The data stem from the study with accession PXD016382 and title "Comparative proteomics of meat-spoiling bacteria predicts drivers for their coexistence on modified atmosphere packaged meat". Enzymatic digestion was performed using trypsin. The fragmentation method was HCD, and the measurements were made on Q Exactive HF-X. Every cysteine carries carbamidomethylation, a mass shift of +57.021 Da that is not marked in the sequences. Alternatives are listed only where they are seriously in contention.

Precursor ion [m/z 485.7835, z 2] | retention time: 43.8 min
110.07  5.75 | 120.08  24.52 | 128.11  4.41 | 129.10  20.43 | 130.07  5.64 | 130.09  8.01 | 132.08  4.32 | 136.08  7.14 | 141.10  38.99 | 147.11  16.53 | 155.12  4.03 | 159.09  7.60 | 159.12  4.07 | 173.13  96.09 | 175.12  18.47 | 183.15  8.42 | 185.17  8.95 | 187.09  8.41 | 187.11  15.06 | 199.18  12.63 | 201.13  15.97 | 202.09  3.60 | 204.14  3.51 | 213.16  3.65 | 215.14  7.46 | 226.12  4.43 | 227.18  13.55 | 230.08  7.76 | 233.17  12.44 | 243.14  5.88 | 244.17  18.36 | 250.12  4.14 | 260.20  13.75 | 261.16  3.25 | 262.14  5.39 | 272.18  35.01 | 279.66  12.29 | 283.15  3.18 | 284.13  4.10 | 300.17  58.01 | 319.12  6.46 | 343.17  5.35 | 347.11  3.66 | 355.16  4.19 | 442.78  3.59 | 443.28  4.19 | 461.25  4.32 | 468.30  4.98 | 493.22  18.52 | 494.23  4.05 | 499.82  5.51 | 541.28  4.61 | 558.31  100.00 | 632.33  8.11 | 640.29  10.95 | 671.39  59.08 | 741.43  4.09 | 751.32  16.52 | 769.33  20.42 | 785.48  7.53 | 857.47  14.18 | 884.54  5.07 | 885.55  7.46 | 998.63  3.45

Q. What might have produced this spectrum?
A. {"IWLPQSAR": "near certain, 99%"}

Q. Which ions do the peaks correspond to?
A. immonium W = 159.09, y1 = 175.12, a2 = 272.18, y5 2+ = 279.66, b2 = 300.17, y4 = 461.25, y5-NH3 = 541.28, y5 = 558.31, y6 = 671.39, y7 = 857.47